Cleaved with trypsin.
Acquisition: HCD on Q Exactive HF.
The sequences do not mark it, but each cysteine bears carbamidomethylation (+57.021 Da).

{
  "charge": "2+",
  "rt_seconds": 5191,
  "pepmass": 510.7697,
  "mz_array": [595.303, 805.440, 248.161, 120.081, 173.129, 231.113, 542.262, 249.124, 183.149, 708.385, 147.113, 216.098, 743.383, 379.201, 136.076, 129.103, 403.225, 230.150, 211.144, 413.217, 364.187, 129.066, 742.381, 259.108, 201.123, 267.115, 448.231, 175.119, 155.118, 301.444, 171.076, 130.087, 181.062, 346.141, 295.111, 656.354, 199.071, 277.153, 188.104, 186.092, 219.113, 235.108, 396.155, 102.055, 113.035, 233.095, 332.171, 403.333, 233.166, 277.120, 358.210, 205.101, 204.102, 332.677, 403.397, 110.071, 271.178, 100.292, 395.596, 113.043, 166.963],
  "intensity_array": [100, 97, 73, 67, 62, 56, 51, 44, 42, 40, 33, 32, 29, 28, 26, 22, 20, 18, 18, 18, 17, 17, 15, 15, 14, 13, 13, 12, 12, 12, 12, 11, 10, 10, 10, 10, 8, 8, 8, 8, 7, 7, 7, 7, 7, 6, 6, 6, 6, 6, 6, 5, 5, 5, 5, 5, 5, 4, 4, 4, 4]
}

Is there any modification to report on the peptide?
No modification to report.

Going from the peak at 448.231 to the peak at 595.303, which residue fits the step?
The gap is 147.072, which matches phenylalanine (F), residue mass 147.068.

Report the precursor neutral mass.
By the relation M = (m/z − 1.00728) × 2, M is 1019.525 Da.

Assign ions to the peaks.
120.081 [Imm-F], 175.119 [y1], 188.104 [a2], 199.071 [b2-NH3], 216.098 [b2], 271.178 [y2-NH3], 358.210 [PIF internal], 403.225 [y6^2], 448.231 [y3], 595.303 [y4], 708.385 [y5], 805.440 [y6]

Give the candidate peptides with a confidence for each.
TNPIFCIR, probability 0.99

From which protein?
Lactotransferrin (A0A8D1HC73), residues 48 to 55; it is shared, with other genes numbering 3.

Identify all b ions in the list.
b2.

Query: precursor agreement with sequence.
The computed m/z is 510.7684; the error is therefore +2.6 ppm.